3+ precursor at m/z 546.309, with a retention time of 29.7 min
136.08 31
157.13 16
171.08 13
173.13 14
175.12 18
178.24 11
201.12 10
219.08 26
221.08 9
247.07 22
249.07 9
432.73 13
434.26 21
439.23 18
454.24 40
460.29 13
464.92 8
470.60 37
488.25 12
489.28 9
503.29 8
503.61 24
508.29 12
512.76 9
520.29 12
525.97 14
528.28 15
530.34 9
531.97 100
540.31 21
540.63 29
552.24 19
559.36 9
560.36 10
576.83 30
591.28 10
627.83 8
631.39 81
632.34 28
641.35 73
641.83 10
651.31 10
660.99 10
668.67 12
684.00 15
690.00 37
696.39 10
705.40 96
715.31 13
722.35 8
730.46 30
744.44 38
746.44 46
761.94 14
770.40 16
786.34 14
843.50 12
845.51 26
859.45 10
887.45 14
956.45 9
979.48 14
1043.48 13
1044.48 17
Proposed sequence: [Carbamyl]-AIKELGDHVTNLRK (75%)
Fragment matches:
530.34 y(4)+
631.39 y(5)+
730.46 y(6)+
434.26 y(7)++
520.29 y(9)++
576.83 y(10)++
641.35 y(11)++
705.40 y(12)++
470.60 y(12)+++
761.94 y(13)++
508.29 y(13)+++
770.40 b(7)+
454.24 b(8)++
632.34 y(11)-H2O++
696.39 y(12)-H2O++
540.31 precursor-H2O+++
540.63 precursor-NH3+++

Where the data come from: The sample is from Homo sapiens. Sample details: material: post mortem brain cortex. The sample was digested using trypsin. Note that the data were acquired on Orbitrap Fusion Lumos with HCD fragmentation.